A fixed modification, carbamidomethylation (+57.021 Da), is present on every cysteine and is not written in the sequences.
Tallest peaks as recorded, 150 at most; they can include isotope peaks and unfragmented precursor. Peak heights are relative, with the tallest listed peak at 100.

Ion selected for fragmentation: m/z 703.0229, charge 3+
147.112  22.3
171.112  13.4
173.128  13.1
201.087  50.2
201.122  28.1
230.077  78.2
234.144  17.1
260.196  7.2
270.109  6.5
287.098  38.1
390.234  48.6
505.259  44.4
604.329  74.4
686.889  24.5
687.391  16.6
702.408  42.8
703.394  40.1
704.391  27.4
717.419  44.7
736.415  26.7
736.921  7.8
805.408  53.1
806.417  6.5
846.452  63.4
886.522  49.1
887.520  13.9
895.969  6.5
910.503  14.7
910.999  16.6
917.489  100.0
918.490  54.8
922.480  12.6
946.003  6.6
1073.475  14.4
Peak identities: 147.11 y1, 234.14 y2, 390.23 y4, 505.26 y5, 604.33 y6, 717.42 y7, 846.45 y8, 917.49 y9, 201.09 b2, 171.11 int. VA, 173.13 int. LS-CO, 201.12 int. LS, 918.49 y9 M+1
Peptide candidates:
1. EALSQQFGETVAELVDGVSK (high, 90%)
Molecular formula: C91H147N23O34 | Mass error: -0.6 ppm | Matched intensity: 53% | Bonds covered: 9 of 19 | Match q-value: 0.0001 | From protein: guanosine-3',5'-bis(diphosphate) 3'-diphosphatase (spoT, Q88C81) | Position in protein: 83-102 | Measured neutral mass: 2106.047 Da | Stretches of unproven order: E1-A2, L3-V11, G17-V18

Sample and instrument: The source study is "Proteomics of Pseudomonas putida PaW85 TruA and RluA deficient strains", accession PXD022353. Organism: Pseudomonas putida KT2440. Protease for the digest: trypsin. For these measurements the instrument was LTQ Orbitrap XL.